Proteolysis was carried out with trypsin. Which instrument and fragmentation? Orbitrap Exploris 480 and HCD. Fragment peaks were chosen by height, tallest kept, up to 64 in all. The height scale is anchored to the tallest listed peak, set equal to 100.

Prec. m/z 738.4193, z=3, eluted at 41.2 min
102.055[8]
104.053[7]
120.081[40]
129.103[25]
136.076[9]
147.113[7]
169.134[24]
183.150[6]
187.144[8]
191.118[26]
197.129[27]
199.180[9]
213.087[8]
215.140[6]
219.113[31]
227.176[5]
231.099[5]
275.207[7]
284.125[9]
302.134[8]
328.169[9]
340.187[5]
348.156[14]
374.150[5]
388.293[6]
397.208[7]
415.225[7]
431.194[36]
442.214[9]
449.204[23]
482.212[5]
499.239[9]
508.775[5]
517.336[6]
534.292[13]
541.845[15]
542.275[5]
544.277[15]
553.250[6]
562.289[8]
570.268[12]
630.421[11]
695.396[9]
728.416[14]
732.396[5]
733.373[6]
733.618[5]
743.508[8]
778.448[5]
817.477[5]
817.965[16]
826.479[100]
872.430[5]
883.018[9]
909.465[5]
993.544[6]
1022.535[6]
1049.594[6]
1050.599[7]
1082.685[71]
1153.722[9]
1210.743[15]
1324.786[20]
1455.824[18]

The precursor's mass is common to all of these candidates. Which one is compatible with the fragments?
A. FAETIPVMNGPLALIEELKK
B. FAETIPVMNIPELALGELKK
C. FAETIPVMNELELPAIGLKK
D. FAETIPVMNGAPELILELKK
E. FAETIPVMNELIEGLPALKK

FAETIPVMNGAPELILELKK, candidate D. How many b and y ions does each candidate match? 15 for A, 14 for B, 13 for C, 19 for D and 13 for E.

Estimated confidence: very high, 99%
Fragment matches: 147.11 y1; 275.21 y2; 388.29 y3; 517.34 y4; 630.42 y5; 743.51 y6; 1082.69 y9; 541.85 y9²⁺; 1153.72 y10; 1210.74 y11; 1324.79 y12; 1455.82 y13; 728.42 y13²⁺; 826.48 y15²⁺; 883.02 y16²⁺; 219.11 b2; 348.16 b3; 449.20 b4; 562.29 b5; 129.10 y1-H2O; 817.48 y15-H2O²⁺; 817.97 y15-NH3²⁺; 431.19 b4-H2O; 544.28 b5-H2O; 191.12 a2; 534.29 a5; 169.13 int(PV-CO); 187.14 int(TI-CO); 197.13 int(PV); 199.18 int(LI-CO); 213.09 int(ET-H2O); 215.14 int(TI); 227.18 int(LI); 231.10 int(ET); 284.13 int(AET-H2O); 302.13 int(AET); 328.17 int(PVM); 340.19 int(PEL); 374.15 int(MNGA); 442.21 int(PVMN); 570.27 int(PVMNGA); 695.40 int(PELILE); 102.06 immonium E; 104.05 immonium M; 120.08 immonium F